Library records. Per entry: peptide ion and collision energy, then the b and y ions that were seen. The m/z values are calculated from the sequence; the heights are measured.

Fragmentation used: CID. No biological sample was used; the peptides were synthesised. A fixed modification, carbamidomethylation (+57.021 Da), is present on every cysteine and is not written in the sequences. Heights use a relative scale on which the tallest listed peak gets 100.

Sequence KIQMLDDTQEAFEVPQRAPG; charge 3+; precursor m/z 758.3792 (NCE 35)
242.186 3 b2
244.129 1 y3
251.146 1 b4(2+)
313.174 7 y6(2+)
362.709 2 y7(2+)
365.202 1 b6(2+)
370.245 2 b3
400.230 3 y4
427.230 4 y8(2+)
473.239 7 b8(2+)
500.764 3 y9(2+)
501.285 4 b4
528.289 5 y5
536.283 5 y10(2+)
537.268 4 b9(2+)
600.804 2 y11(2+)
601.790 3 b10(2+)
614.369 5 b5
625.342 51 y6
637.308 9 b11(2+)
710.842 8 b12(2+)
715.357 5 y13(2+)
724.410 11 y7
729.396 10 b6
775.364 12 b13(2+)
824.898 51 b14(2+)
830.384 3 y15(2+)
844.423 2 b7
853.453 5 y8
873.424 4 b15(2+)
886.926 3 y16(2+)
937.454 7 b16(2+)
945.471 2 b8
952.446 3 y17(2+)
1000.521 3 y9
1015.504 11 b17(2+)
1016.476 11 y18(2+)
1051.023 100 b18(2+)
1071.558 2 y10
1073.018 6 y19(2+)
1073.530 8 b9
1099.549 1 b19(2+)
1200.601 1 y11
1202.572 1 b10
1273.609 2 b11
1328.659 1 y12
1420.678 1 b12
1549.720 1 b13
1648.789 1 b14

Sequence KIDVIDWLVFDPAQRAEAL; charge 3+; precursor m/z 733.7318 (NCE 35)
242.186 1 b2
280.164 1 y5(2+)
332.182 1 y3
344.193 1 y6(2+)
357.213 1 b3
379.711 1 y7(2+)
403.219 1 y4
428.238 6 y8(2+)
435.740 1 b7(2+)
456.282 1 b4
485.751 2 y9(2+)
492.282 2 b8(2+)
541.816 5 b9(2+)
559.285 8 y10(2+)
559.320 8 y5
569.366 2 b5
608.820 3 y11(2+)
615.350 6 b10(2+)
665.362 1 y12(2+)
672.864 14 b11(2+)
684.393 3 b6
687.378 2 y6
721.390 1 b12(2+)
756.909 2 b13(2+)
758.401 1 y13(2+)
758.416 1 y7
815.915 1 y14(2+)
820.938 4 b14(2+)
855.468 9 y8
870.472 2 b7
872.457 1 y15(2+)
898.988 7 b15(2+)
934.507 15 b16(2+)
970.495 6 y9
983.556 4 b8
999.028 100 b17(2+)
1034.547 52 b18(2+)
1082.625 6 b9
1117.564 3 y10
1216.632 1 y11
1229.693 2 b10
1329.716 1 y12
1344.720 3 b11
1512.810 1 b13

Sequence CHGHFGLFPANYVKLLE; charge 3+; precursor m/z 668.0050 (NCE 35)
246.592 1 b4(2+)
251.665 1 y4(2+)
261.145 4 y2
298.097 2 b2
301.200 1 y5(2+)
348.637 2 b6(2+)
355.118 6 b3
374.229 2 y3
405.179 20 b7(2+)
439.753 3 y7(2+)
475.271 1 y8(2+)
478.713 66 b8(2+)
492.177 2 b4
502.324 9 y4
523.798 100 y9(2+)
527.240 14 b9(2+)
562.758 27 b10(2+)
597.332 24 y10(2+)
601.392 22 y5
619.780 41 b11(2+)
639.246 6 b5
653.874 6 y11(2+)
682.385 1 y12(2+)
696.267 1 b6
701.311 26 b12(2+)
750.846 26 b13(2+)
755.919 1 y13(2+)
764.455 11 y6
809.351 16 b7
814.893 9 b14(2+)
824.448 1 y14(2+)
871.435 34 b15(2+)
878.498 19 y7
921.489 2 y16(2+)
927.977 59 b16(2+)
949.535 8 y8
956.420 62 b8
1046.588 41 y9
1124.509 2 b10
1193.656 2 y10
1238.552 3 b11
1306.741 1 y11
1363.762 1 y12
1500.684 1 b13

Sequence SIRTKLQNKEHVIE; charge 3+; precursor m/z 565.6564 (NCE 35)
179.116 1 b3(2+)
201.123 1 b2
249.140 1 y4(2+)
261.145 23 y2
350.229 3 b6(2+)
357.224 3 b3
360.213 2 y3
377.708 1 y6(2+)
414.259 2 b7(2+)
434.730 2 y7(2+)
458.272 2 b4
471.280 2 b8(2+)
497.272 3 y4
498.759 3 y8(2+)
535.327 9 b9(2+)
555.301 2 y9(2+)
586.367 8 b5
599.849 3 b10(2+)
619.349 1 y10(2+)
626.314 2 y5
668.378 23 b11(2+)
699.451 5 b6
717.912 100 b12(2+)
747.923 1 y12(2+)
754.409 3 y6
774.454 29 b13(2+)
804.465 1 y13(2+)
827.510 2 b7
868.452 5 y7
941.553 2 b8
996.511 1 y8
1069.648 1 b9
1109.595 1 y9
1198.690 1 b10

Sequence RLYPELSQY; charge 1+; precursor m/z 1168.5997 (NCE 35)
397.172 1 y3
433.256 13 b3
510.256 2 y4
530.309 4 b4
639.298 1 y5
659.351 100 b5
736.351 39 y6
772.435 16 b6
859.467 25 b7
899.415 26 y7
987.526 65 b8
1012.499 3 y8

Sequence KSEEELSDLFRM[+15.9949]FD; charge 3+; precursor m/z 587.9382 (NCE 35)
216.134 1 b2
281.113 7 y2
292.628 1 y4(2+)
302.135 1 b5(2+)
345.177 2 b3
358.677 1 b6(2+)
366.163 8 y5(2+)
402.193 4 b7(2+)
422.705 8 y6(2+)
428.149 5 y3
459.706 8 b8(2+)
474.219 2 b4
480.218 5 y7(2+)
516.248 21 b9(2+)
523.734 5 y8(2+)
580.276 2 y9(2+)
584.250 1 y4
603.262 4 b5
644.798 1 y10(2+)
667.833 13 b11(2+)
709.319 1 y11(2+)
716.346 8 b6
731.318 40 y5
741.351 69 b12(2+)
773.840 1 y12(2+)
803.378 3 b7
814.885 100 b13(2+)
817.356 3 y13(2+)
844.402 5 y6
918.405 22 b8
959.429 3 y7
1031.489 8 b9
1046.461 2 y8
1159.545 1 y9

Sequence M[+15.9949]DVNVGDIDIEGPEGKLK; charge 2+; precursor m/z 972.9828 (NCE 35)
362.138 14 b3
388.292 3 y3
445.313 15 y4
476.181 15 b4
543.295 3 y10(2+)
574.356 2 y5
575.249 31 b5
632.271 2 b6
657.351 4 y12(2+)
671.409 11 y6
685.862 5 y13(2+)
728.430 82 y7
735.396 8 y14(2+)
747.298 23 b7
792.417 22 y15(2+)
841.952 100 y16(2+)
843.388 19 b16(2+)
857.473 32 y8
860.382 13 b8
899.465 13 y17(2+)
899.930 13 b17(2+)
975.409 1 b9
1085.584 45 y10
1088.493 7 b10
1198.668 58 y11
1217.535 15 b11
1274.557 4 b12
1313.695 18 y12
1370.716 91 y13
1371.610 45 b13
1469.785 20 y14
1500.652 8 b14
1583.828 24 y15
1685.769 3 b16
1798.853 4 b17

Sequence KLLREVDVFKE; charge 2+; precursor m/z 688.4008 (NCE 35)
242.186 5 b2
276.155 24 y2
319.163 1 y5(2+)
355.270 3 b3
370.245 1 b6(2+)
423.224 11 y3
433.219 1 y7(2+)
477.293 5 b8(2+)
511.269 3 y8(2+)
511.371 3 b4
522.292 24 y4
550.827 23 b9(2+)
567.811 2 y9(2+)
614.874 100 b10(2+)
624.353 14 y10(2+)
637.319 4 y5
640.414 5 b5
736.388 2 y6
739.482 10 b6
854.509 63 b7
865.430 1 y7
953.578 45 b8
1021.531 2 y8
1100.646 76 b9
1134.615 36 y9
1228.741 1 b10
1247.699 23 y10

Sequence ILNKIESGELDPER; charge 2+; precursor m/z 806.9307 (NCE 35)
227.175 1 b2
304.162 1 y2
341.218 4 b3
401.214 97 y3
408.198 4 y7(2+)
428.250 1 b8(2+)
469.313 11 b4
492.772 1 b9(2+)
516.236 11 y9(2+)
516.241 11 y4
582.397 35 b5
629.325 15 y5
636.825 12 y11(2+)
655.354 2 b12(2+)
693.847 44 y12(2+)
711.440 17 b6
750.389 11 y13(2+)
758.368 15 y6
798.472 22 b7
815.389 12 y7
855.493 3 b8
902.421 38 y8
984.536 9 b9
1031.464 72 y9
1097.620 10 b10
1144.548 61 y10
1212.647 100 b11
1272.643 9 y11
1386.686 7 y12
1438.742 10 b13

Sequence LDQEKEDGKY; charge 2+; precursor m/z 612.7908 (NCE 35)
182.081 2 y1
229.118 3 b2
310.176 4 y2
357.177 14 b3
367.198 22 y3
372.182 1 b6(2+)
458.206 5 b8(2+)
482.225 7 y4
486.219 7 b4
498.735 35 y8(2+)
522.254 100 b9(2+)
556.249 36 y9(2+)
739.362 10 y6
743.357 4 b6
858.384 34 b7
868.405 11 y7
915.405 7 b8
996.463 5 y8
1043.500 5 b9
1111.490 2 y9